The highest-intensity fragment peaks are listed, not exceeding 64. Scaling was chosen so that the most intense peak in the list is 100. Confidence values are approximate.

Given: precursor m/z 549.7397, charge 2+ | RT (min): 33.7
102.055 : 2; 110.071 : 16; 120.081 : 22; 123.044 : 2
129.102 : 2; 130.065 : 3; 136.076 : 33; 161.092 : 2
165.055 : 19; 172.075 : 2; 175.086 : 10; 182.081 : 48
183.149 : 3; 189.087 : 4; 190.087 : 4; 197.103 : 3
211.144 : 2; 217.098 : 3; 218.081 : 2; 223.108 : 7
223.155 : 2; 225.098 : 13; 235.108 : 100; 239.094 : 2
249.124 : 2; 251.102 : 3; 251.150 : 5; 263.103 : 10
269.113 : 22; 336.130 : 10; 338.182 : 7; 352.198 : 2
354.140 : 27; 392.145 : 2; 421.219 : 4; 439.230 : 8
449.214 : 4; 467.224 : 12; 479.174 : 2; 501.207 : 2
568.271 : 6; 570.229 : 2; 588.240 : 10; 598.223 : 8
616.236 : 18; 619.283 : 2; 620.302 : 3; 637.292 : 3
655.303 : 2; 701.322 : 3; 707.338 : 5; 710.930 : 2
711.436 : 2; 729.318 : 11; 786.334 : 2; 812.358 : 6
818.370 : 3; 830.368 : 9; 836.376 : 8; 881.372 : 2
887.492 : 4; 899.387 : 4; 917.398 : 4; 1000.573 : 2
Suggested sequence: DFESHITSY
Confidence: very high
Theoretical neutral mass: 1097.4666 Da
Mass error: -1.6 ppm
Bond coverage: 7 of 8
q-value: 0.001
Marked peaks:
102.055 : 2 [immonium E]; 110.071 : 16 [immonium H]; 120.081 : 22 [immonium F]; 123.044 : 2 [n/a]
129.102 : 2 [n/a]; 130.065 : 3 [n/a]; 136.076 : 33 [immonium Y]; 161.092 : 2 [internal TS-CO]
165.055 : 19 [n/a]; 172.075 : 2 [n/a]; 175.086 : 10 [n/a]; 182.081 : 48 [y1]
183.149 : 3 [n/a]; 189.087 : 4 [internal TS]; 190.087 : 4 [n/a]; 197.103 : 3 [internal SH-CO]
211.144 : 2 [n/a]; 217.098 : 3 [n/a]; 218.081 : 2 [n/a]; 223.108 : 7 [n/a]
223.155 : 2 [internal HI-CO]; 225.098 : 13 [internal SH]; 235.108 : 100 [a2]; 239.094 : 2 [n/a]
249.124 : 2 [n/a]; 251.102 : 3 [y2-H2O]; 251.150 : 5 [internal HI]; 263.103 : 10 [b2]
269.113 : 22 [y2]; 336.130 : 10 [internal ESH-H2O]; 338.182 : 7 [internal SHI]; 352.198 : 2 [internal HIT]
354.140 : 27 [internal ESH]; 392.145 : 2 [b3]; 421.219 : 4 [n/a]; 439.230 : 8 [internal SHIT]
449.214 : 4 [n/a]; 467.224 : 12 [internal ESHI]; 479.174 : 2 [b4]; 501.207 : 2 [internal FESH]
568.271 : 6 [n/a]; 570.229 : 2 [n/a]; 588.240 : 10 [a5]; 598.223 : 8 [b5-H2O]
616.236 : 18 [b5]; 619.283 : 2 [n/a]; 620.302 : 3 [y5]; 637.292 : 3 [n/a]
655.303 : 2 [n/a]; 701.322 : 3 [a6]; 707.338 : 5 [y6]; 710.930 : 2 [n/a]
711.436 : 2 [n/a]; 729.318 : 11 [b6]; 786.334 : 2 [n/a]; 812.358 : 6 [b7-H2O]
818.370 : 3 [y7-H2O]; 830.368 : 9 [b7]; 836.376 : 8 [y7]; 881.372 : 2 [n/a]
887.492 : 4 [n/a]; 899.387 : 4 [b8-H2O]; 917.398 : 4 [b8]; 1000.573 : 2 [n/a]

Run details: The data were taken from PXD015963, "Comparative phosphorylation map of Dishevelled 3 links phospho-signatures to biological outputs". The sample is from Homo sapiens. Recorded for this sample: strain: HEK293T; material: cells, anti-FLAG immunoprecipitate (DVL3 gel band); genotype: FLAG-DVL3 overexpression; treatment: TTBK2 co-expression; extract: unenriched digest. The proteins underwent trypsin digestion. MS instrument: LTQ Orbitrap Elite | fragmentation: HCD.